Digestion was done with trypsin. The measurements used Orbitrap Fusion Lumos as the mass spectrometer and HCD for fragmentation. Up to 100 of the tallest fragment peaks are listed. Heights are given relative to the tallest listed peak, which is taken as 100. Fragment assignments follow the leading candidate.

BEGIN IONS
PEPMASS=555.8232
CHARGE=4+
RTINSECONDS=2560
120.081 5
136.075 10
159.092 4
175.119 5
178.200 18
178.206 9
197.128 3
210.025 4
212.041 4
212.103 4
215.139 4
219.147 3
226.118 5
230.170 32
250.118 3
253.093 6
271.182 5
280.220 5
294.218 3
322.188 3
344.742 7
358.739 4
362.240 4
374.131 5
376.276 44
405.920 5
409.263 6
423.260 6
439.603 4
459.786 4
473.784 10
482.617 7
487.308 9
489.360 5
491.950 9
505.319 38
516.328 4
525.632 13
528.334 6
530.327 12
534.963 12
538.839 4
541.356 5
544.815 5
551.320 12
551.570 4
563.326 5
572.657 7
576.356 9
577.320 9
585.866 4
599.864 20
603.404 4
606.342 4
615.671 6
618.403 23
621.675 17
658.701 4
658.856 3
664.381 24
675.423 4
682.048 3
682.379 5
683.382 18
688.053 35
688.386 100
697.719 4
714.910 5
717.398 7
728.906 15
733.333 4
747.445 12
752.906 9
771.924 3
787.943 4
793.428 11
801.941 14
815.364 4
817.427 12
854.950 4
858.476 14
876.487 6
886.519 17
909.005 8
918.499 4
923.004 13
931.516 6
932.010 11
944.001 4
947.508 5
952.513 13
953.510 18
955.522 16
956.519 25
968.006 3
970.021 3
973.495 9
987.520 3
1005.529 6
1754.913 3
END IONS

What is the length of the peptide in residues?
A total of 12 residues.

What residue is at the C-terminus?
It is lysine (K).

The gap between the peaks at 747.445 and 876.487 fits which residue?
A difference of 129.042 is observed; it matches glutamate (E), residue mass 129.043.

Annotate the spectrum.
197.128 int. TL-H2O, 215.139 int. TL, 230.170 intact tag, 294.218 b1++, 358.739 b2++, 376.276 y1, 405.920 b6+++, 423.260 b3++, 473.784 b4++, 487.308 y2-H2O, 491.950 b8+++, 505.319 y2, 530.327 b5++, 534.963 b9+++, 551.320 prec-H2O++++, 551.570 prec-NH3++++, 572.657 b10+++, 599.864 b6-NH3++, 615.671 b11+++, 618.403 y3, 664.381 b7-NH3++, 688.386 y9++, 728.906 b8-NH3++, 747.445 y4, 752.906 y10++, 793.428 b9-NH3++, 801.941 b9++, 817.427 y11++, 858.476 b10++, 876.487 y5, 923.004 b11++, 987.520 y6-H2O, 1005.529 y6

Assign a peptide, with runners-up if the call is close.
(tmt)-K(tmt)EETLREEELEK(tmt) (0.99)

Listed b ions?
b1, b2, b3, b4, b5, b6, b8, b9, b10 and b11.

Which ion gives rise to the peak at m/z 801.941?
m/z 801.941 corresponds to b9++, i.e. the first 9 residues (KEETLREEE), charge 2+.

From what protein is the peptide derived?
Small ribosomal subunit protein mS25 (Mrps25, Q9D125), residues 109 to 120.

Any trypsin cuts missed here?
2 missed, following K1 and R6.